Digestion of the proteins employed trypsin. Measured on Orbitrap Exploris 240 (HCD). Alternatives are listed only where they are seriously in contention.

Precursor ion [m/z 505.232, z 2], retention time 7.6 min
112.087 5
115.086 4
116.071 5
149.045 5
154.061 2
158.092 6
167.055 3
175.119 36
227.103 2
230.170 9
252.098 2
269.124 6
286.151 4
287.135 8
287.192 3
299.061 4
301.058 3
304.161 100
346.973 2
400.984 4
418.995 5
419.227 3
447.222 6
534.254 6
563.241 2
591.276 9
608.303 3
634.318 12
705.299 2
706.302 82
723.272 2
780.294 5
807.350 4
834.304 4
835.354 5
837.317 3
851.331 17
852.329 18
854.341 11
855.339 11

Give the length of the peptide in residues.
Residues: 7.

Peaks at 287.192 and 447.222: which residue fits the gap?
A difference of 160.030 is observed; it matches cysteine (C) with carbamidomethylation, residue mass 160.031.

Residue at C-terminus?
Arginine (R).

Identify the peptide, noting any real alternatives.
[TMT6plex]-GC[Carbamidomethyl]SGDER, near certain

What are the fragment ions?
Imm-R-NH3 112.087
y1-NH3 158.092
y1 175.119
whole tag 230.170
y2-H2O 286.151
y2-NH3 287.135
b1 287.192
y2 304.161
a2 419.227
b2 447.222
b3 534.254
y5 563.241
b4 591.276
b5 706.302
y6 723.272

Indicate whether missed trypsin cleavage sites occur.
Missed sites: 0.

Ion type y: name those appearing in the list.
y1, y2, y5 and y6.

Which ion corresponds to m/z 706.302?
mz=706.302; ion=b5; description=the first 5 residues (GCSGD), charge 1+

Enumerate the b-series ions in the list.
b1, b2, b3, b4 and b5.